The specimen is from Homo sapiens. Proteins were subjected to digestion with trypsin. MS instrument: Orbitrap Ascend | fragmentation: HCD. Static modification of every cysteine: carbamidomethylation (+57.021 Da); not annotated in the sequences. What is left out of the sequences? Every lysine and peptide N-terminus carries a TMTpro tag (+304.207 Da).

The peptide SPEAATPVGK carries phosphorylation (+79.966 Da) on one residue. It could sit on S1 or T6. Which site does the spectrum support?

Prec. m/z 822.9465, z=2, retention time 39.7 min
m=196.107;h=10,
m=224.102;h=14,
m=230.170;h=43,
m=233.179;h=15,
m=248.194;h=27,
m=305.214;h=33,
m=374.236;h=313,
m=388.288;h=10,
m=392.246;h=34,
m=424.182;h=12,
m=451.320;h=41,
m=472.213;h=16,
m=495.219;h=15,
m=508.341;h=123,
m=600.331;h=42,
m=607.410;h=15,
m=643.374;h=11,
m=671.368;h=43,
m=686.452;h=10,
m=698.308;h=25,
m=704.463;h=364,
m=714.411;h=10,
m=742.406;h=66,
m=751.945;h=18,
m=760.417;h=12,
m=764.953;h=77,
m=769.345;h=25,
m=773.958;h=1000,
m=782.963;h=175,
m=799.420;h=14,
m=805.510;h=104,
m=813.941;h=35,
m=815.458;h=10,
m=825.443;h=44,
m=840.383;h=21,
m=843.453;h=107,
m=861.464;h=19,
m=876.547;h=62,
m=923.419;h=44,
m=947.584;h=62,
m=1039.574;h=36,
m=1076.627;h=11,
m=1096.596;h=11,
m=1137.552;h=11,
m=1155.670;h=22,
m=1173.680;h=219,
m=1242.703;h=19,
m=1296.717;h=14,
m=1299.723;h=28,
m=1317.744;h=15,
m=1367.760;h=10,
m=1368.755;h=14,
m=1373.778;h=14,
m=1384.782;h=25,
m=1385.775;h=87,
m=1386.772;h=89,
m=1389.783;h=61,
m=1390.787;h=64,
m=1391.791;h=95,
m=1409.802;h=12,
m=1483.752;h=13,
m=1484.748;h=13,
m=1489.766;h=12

Site = S1; peptide = S[+79.9663]PEAATPVGK. S1 fits y5 at 805.510, y6 at 876.547 and y9 at 1173.680; the alternative, T6, fails to.

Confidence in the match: almost certain, 99%
Fragment annotation:
- cleaved tag, 305.214
- y1, 451.320
- b1, 472.213
- y2, 508.341
- b3-H3PO4, 600.331
- y3, 607.410
- b4-H3PO4, 671.368
- y4-H2O, 686.452
- b3, 698.308
- y4, 704.463
- b5-H3PO4, 742.406
- b4, 769.345
- prec-H3PO4 2+, 773.958
- y5, 805.510
- prec-H2O 2+, 813.941
- b5, 840.383
- b6-H3PO4, 843.453
- y6, 876.547
- b6-H2O, 923.419
- y7, 947.584
- b8-H3PO4, 1039.574
- y8, 1076.627
- b9-H3PO4, 1096.596
- b8, 1137.552
- y9-H2O, 1155.670
- y9, 1173.680